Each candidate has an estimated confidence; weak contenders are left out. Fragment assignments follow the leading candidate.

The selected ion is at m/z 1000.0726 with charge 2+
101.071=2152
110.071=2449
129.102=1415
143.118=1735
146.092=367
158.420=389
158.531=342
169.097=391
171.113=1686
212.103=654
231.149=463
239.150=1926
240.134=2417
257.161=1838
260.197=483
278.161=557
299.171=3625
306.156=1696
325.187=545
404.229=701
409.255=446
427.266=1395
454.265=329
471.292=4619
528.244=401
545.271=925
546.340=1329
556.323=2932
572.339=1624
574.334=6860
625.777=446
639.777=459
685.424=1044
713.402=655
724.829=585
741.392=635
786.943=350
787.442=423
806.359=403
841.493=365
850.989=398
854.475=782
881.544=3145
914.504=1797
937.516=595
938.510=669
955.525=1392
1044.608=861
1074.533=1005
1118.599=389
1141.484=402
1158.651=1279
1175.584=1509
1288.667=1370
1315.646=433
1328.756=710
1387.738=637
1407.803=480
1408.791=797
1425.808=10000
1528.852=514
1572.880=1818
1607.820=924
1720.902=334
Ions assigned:
  260.197 y2 +LK
  471.292 y4 +PN
  572.339 y5 +T
  685.424 y6 +L
  881.544 y8 +PV
  1044.608 y9 +Y
  1158.651 y10 +N
  1328.756 y12 +GI
  1425.808 y13 +P
  713.402 y13++
  1572.880 y14 +F
  786.943 y14++
  850.989 y15++ +K
  171.113 b2 +GI
  299.171 b3 +Q
  427.266 b4 +K
  574.334 b5 +F
  841.493 b8 +PGI
  1118.599 b10 +NY
  1528.852 b14
  129.102 y1-H2O
  454.265 y4-NH3
  1407.803 y13-H2O
  1408.791 y13-NH3
  409.255 b4-H2O
  556.323 b5-H2O
  937.516 b9-H2O
  938.510 b9-NH3
  143.118 a2
  546.340 a5
  212.103 internal PN
  257.161 internal QK
  325.187 internal PNL
  404.229 internal QKF
  545.271 internal PGINY
  101.071 imm(Q)
  787.442 y14++ iso1
Best match: GIQKFPGINYPVLTPNLK
Certainty: 0.99
Molecular formula: C95H151N23O24; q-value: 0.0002; Source protein: Hydroxymethylglutaryl-CoA lyase, mitochondrial (HMGCL, P35914); Position in protein: 94-111; Measured neutral mass: 1998.131 Da

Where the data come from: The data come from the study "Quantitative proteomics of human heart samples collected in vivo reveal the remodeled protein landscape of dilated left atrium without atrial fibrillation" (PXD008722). The material is from Homo sapiens. Protease used: trypsin. The measurements used Q Exactive as the mass spectrometer and HCD for fragmentation.